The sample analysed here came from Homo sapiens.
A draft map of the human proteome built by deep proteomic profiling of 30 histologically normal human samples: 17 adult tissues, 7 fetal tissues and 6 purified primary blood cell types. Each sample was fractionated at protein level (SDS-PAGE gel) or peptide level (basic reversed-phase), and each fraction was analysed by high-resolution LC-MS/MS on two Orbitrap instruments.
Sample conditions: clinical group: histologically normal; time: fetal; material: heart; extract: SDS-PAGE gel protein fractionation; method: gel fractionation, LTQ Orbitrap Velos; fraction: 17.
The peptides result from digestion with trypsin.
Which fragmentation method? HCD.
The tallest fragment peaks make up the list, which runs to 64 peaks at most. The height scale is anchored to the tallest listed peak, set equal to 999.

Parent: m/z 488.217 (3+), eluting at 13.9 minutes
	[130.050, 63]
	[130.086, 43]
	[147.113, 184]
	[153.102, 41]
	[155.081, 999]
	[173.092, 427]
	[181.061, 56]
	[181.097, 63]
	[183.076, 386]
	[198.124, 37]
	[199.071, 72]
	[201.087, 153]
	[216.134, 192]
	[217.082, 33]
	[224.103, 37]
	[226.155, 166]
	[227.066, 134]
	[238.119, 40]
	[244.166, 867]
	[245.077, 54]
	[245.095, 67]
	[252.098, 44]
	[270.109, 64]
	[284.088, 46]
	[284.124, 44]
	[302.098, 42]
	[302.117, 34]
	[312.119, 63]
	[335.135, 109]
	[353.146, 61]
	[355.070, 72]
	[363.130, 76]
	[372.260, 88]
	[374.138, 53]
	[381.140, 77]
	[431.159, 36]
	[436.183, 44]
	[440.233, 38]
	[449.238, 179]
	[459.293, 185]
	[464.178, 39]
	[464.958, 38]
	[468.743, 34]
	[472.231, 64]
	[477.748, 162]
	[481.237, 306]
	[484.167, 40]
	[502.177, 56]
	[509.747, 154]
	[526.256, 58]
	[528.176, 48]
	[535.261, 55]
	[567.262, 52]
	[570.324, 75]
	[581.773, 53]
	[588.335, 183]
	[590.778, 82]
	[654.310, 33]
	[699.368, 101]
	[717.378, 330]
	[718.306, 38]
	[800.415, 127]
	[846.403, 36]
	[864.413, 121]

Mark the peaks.
147.113 is y1, 244.166 is y2, 372.260 is y3, 459.293 is y4, 588.335 is y5, 717.378 is y6, 864.413 is y7, 481.237 is y8^2, 509.747 is y9^2, 567.262 is y10^2, 201.087 is b2, 502.177 is b5, 130.086 is y1-17, 226.155 is y2-18, 570.324 is y5-18, 699.368 is y6-18, 800.415 is y7-64, 846.403 is y7-18, 449.238 is y8-64^2, 472.231 is y8-18^2, 477.748 is y9-64^2, 535.261 is y10-64^2, 183.076 is b2-18, 312.119 is b3-18, 484.167 is b5-18, 173.092 is a2, 155.081 is internal-GP, 198.124 is internal-SK-18, 199.071 is internal-ES-18, 216.134 is internal-SK, 217.082 is internal-ES, 227.066 is internal-ED-18, 245.077 is internal-ED, 245.095 is internal-PM(ox), 270.109 is internal-DGP, 284.088 is internal-EDG-18, 302.098 is internal-EDG, 302.117 is internal-GPM(ox), 374.138 is internal-PM(ox)E, 431.159 is internal-GPM(ox)E, 718.306 is internal-PM(ox)EESK

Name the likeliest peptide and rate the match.
EAEDGPM(ox)EESKPK
Chance of being right: 99%